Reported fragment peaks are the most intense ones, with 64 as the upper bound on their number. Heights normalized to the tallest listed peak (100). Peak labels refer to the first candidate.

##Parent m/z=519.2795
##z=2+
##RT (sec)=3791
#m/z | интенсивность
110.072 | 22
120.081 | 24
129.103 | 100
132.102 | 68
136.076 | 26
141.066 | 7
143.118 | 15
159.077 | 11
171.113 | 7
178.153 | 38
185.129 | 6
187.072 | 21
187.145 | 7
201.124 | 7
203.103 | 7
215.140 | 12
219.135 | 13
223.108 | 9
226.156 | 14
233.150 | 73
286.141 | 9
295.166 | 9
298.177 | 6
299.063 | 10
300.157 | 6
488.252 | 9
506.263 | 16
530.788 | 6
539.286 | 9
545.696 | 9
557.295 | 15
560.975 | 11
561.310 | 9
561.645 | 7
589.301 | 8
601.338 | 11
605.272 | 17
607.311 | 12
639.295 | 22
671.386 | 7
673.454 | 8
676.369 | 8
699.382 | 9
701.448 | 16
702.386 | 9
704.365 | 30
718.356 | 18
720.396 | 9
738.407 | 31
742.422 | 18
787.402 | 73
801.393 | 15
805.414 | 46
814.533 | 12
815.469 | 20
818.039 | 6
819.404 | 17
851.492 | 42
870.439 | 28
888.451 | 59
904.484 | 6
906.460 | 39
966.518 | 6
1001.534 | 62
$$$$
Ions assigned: y2 (233.150) | b7-H2O (787.402) | y1 (132.102) | b8-H2O (888.451) | b7 (805.414) | y7 (851.492) | b8 (906.460) | y6 (738.407) | b6 (704.365) | F immonium (120.081) | b2 (187.072) | internal KEFT (506.263) | b5 (557.295) | y2-H2O (215.140) | a2 (159.077) | y6-H2O (720.396) | b5-H2O (539.286) | a6 (676.369) | internal TT (203.103) | y8 (966.518) | b3 (300.157)
Hits:
1. ADIKEFTTL - high, 99%
Modified residues: none
Chemical formula: C47H76N10O16
Monoisotopic mass: 1036.5441 Da
Error: +0.4 ppm
Share of listed intensity explained: 47%
Bonds covered: 7 of 8
Protein: SKA complex subunit 1 (SKA1, Q96BD8)
Location: 214-222
Taxon: Homo sapiens
Precursor neutral mass: 1036.544 Da
Order not fixed by the main ion series: K4-E5

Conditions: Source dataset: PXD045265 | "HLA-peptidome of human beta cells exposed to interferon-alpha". The sample was obtained from Homo sapiens. Immunopeptidomics of the human ECN90 beta-cell line, resting or exposed to interferon-alpha, to see how the cytokine changes the HLA class I peptide repertoire. Only interferon-alpha-treated runs are present in this subset, with biological replicates split into odd and even HPLC fractions. Sample conditions: strain: ECN90 beta-cell line; material: pancreatic beta cells; treatment: interferon-alpha; fraction: even HPLC fractions pool. These are peptides measured without any protease digest. Run on Q Exactive HF.